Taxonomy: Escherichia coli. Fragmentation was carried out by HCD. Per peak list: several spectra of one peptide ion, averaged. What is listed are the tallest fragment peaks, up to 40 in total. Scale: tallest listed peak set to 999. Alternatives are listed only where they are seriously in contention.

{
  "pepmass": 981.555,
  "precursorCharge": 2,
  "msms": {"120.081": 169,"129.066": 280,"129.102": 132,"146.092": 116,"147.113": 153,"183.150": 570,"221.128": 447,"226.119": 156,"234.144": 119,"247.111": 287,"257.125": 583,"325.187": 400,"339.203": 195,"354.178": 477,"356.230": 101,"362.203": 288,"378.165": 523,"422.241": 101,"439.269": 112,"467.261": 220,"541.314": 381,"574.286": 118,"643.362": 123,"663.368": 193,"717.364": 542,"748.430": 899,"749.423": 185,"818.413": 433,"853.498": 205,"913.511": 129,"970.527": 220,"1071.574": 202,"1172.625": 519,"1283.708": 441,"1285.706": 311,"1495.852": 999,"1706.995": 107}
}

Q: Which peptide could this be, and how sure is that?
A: GAQPLPIITTGHLTTVGASK
Posterior probability: 99%

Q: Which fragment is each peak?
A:
b2 129.066
y1-H2O 129.102
y1 147.113
int. QP 226.119
y2 234.144
b3 257.125
int. QPL 339.203
b4 354.178
y4 362.203
a5 439.269
b5 467.261
y13++ 643.362
y7 663.368
y15++ 748.430
y17++ 853.498
y9 913.511
y10 970.527
y11 1071.574
y12 1172.625
y13 1285.706
y15 1495.852